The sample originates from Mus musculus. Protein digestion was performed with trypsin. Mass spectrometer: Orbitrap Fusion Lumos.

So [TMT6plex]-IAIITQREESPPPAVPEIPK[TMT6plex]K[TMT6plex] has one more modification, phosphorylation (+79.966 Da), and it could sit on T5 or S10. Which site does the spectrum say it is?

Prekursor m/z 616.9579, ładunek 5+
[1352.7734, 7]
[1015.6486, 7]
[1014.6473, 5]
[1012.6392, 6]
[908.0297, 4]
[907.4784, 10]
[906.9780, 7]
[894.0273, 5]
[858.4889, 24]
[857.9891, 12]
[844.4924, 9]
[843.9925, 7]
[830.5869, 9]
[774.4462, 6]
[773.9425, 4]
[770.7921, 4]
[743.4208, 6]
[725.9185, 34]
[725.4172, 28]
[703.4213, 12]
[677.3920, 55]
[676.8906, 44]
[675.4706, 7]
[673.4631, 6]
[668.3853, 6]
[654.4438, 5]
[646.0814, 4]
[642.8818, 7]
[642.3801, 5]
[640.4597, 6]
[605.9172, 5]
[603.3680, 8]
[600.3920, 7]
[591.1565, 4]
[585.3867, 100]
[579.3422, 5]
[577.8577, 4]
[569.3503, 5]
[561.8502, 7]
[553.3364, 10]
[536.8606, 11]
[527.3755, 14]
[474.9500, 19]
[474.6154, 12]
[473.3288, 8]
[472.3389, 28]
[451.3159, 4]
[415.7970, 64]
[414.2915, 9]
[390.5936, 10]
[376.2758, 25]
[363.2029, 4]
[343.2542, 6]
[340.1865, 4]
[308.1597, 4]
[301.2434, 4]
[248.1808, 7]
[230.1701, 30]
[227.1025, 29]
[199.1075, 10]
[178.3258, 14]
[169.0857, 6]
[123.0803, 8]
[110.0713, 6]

The ion evidence from b8(2+) at 577.8577 and b9(2+) at 642.3801 matches a modified S10 and not a modification on T5. The site of modification is S10; the peptide is [TMT6plex]-IAIITQREES[Phospho]PPPAVPEIPK[TMT6plex]K[TMT6plex].

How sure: secure
Ions assigned: y6(2+) (585.3867), y3(2+) (415.7970), b10-H3PO4(2+) 13C (677.3920), b10-H3PO4(2+) (676.8906), b11-H3PO4(2+) 13C (725.9185), cleaved tag (230.1701), int PE (227.1025), b11-H3PO4(2+) (725.4172), y4(2+) (472.3389), y1 (376.2758), b14-H3PO4(2+) 13C (858.4889), b3 (527.3755), b14-H3PO4(2+) (857.9891), y5(2+) (536.8606), b14(2+) 13C (907.4784), y6(3+) (390.5936), int PE-CO (199.1075), y3 (830.5869), b2 (414.2915), b9(2+) 13C (642.8818), b14(2+) (906.9780), b10-H3PO4 (1352.7734), b1 (343.2542), b4 (640.4597), b12-H3PO4(2+) 13C (774.4462), b8-NH3(2+) (569.3503), b9(2+) (642.3801), int PPPA (363.2029), b12-H3PO4(2+) (773.9425), int PEI (340.1865), b8(2+) (577.8577)